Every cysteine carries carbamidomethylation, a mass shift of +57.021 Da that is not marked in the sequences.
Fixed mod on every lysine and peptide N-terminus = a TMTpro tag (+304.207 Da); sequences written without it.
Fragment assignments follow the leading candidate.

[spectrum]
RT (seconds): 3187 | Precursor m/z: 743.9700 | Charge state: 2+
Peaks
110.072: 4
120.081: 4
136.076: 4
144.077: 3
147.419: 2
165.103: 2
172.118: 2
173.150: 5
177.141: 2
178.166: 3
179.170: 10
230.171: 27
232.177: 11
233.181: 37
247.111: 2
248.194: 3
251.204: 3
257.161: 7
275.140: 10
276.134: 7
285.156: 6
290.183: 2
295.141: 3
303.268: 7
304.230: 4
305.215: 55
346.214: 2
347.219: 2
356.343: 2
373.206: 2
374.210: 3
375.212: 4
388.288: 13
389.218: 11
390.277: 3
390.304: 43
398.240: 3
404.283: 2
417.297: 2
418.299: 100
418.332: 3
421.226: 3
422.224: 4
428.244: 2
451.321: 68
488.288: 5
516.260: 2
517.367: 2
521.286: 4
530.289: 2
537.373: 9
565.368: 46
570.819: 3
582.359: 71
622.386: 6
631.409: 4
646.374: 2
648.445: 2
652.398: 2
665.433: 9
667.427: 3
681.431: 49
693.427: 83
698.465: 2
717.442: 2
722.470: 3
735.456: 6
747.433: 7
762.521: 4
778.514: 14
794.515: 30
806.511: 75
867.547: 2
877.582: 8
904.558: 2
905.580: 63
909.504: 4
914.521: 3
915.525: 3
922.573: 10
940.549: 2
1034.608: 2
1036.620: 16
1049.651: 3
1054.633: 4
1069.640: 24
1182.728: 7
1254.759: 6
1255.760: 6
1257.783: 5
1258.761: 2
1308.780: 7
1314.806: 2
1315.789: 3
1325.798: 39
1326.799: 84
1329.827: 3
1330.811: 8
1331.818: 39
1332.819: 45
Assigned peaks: y1 +K = 451.321, y2 +M = 582.359, y3 +V = 681.431, y4 +L = 794.515, y5 +Q = 922.573, y6 +F = 1069.640, b1 +L = 418.299, b2 +F = 565.368, b3 +Q = 693.427, b4 +L = 806.511, b5 +V = 905.580, b6 +M = 1036.620, a1 = 390.304, a2 = 537.373, a3 = 665.433, a4 = 778.514, a5 = 877.582, prec-NH3++ = 735.456, internal FQ = 276.134, internal FQL = 389.218, internal FQLV = 488.288, imm(F) = 120.081, tag ion = 305.215
Best match: LFQLVMK
Posterior probability: 99%
Modified residues: only the fixed ones; Precursor error: +1.1 ppm; Backbone bonds with an ion: 6 of 6; Protein match: WD repeat-containing protein 47 (WDR47, O94967); Protein positions: 194-200; Observed mass: 1485.925 Da; Residues the ladder does not order: none

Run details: Species of origin: Homo sapiens. The proteins underwent trypsin digestion. Mass spectrometer: Q Exactive HF. Fragmentation method: HCD.